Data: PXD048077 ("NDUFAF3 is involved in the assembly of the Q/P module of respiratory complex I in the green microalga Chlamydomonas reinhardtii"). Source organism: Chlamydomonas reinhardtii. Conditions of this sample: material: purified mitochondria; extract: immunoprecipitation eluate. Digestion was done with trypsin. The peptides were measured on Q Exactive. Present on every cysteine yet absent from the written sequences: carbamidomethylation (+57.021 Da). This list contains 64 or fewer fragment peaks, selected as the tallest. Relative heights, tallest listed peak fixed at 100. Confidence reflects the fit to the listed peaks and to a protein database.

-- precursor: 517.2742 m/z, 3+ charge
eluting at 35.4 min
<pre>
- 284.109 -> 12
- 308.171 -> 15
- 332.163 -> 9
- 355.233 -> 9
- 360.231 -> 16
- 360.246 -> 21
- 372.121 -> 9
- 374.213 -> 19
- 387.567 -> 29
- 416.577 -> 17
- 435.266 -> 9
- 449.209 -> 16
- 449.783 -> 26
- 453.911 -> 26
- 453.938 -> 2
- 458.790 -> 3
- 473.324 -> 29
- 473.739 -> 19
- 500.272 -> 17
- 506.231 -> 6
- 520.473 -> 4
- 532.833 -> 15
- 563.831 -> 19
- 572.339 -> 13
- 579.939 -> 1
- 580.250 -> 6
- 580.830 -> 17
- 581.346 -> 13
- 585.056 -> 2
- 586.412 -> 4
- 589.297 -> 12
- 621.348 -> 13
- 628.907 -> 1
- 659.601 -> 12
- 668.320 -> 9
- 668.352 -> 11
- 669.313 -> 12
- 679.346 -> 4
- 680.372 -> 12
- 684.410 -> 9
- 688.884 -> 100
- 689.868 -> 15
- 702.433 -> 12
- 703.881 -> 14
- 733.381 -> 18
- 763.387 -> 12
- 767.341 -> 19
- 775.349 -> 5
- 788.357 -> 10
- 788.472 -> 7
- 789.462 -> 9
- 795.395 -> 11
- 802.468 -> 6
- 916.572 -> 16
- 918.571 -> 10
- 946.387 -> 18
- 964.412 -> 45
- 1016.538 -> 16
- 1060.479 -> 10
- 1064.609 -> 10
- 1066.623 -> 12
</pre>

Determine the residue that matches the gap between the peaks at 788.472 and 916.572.
Peak-to-peak difference 128.100; matches lysine (K), residue mass 128.095.

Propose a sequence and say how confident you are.
[Acetyl]-MESPFKSDILKGR
Probability correct: 99%

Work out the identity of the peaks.
SPF internal at 332.163 | y3 at 360.231 | b3-H2O at 372.121 | y10³⁺ at 387.567 | y11³⁺ at 416.577 | y8-H2O²⁺ at 449.783 | y8²⁺ at 458.790 | y4 at 473.324 | y10-NH3²⁺ at 572.339 | y5 at 586.412 | b12-H2O²⁺ at 679.346 | y12-NH3²⁺ at 680.372 | y6-NH3 at 684.410 | y12²⁺ at 688.884 | y7 at 788.472 | y8 at 916.572 | b8-H2O at 946.387 | b8 at 964.412 | b9-NH3 at 1060.479